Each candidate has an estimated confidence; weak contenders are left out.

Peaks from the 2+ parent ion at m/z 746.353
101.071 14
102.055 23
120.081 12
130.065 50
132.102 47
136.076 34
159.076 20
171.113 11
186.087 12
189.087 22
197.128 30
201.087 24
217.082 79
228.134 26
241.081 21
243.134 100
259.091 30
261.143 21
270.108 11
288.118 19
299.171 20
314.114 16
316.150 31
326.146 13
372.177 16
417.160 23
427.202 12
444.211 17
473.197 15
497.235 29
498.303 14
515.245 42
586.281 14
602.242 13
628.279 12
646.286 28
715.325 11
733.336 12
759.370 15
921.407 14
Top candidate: SEVQAMLGQSAEEL
Chance of being right: 99%
Alternatives: nothing close
PTMs: none
Elemental formula: C61H102N16O25S
Theoretical neutral mass: 1490.6923 Da
Share of listed intensity explained: 76%
Bonds covered: 8 of 13
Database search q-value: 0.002
Species: Felis catus
Neutral mass: 1490.691 Da
Peptide ends: one end was not made by the enzyme
Order not shown by the fragments: S1-E2, G8-E12
Fragment assignments: 101.07 immonium Q, 102.06 immonium E, 132.10 y1, 159.08 SA internal, 171.11 LG internal, 186.09 GQ internal, 189.09 a2, 201.09 AE internal, 217.08 b2, 228.13 VQ internal, 241.08 EE-H2O internal, 243.13 y2-H2O, 259.09 EE internal, 261.14 y2, 270.11 SAE-H2O internal, 288.12 SAE internal, 299.17 VQA internal, 316.15 b3, 372.18 y3-H2O, 417.16 SAEE internal, 444.21 b4, 497.24 b5-H2O, 515.25 b5, 628.28 b6-H2O, 646.29 b6, 715.33 y7-H2O, 733.34 y7, 759.37 b7

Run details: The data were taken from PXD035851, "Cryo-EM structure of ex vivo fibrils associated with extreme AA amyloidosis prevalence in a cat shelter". This sample is of Felis catus origin. Kidney amyloid fibrils extracted by collagenase digestion, Tris-EDTA homogenisation and water extraction; urea/DTT solubilised, alkylated, trypsin digested, C18 cleanup; nanoLC C18 70 min gradient, Q Exactive positive mode, top-10 HCD DDA. Recorded for this sample: strain: domestic short hair; material: kidney; health: AA amyloidosis with renal failure; setting: animal shelter. Peptides were generated by digestion with trypsin. The peptide ions were fragmented by HCD; the mass spectrometer was Q Exactive.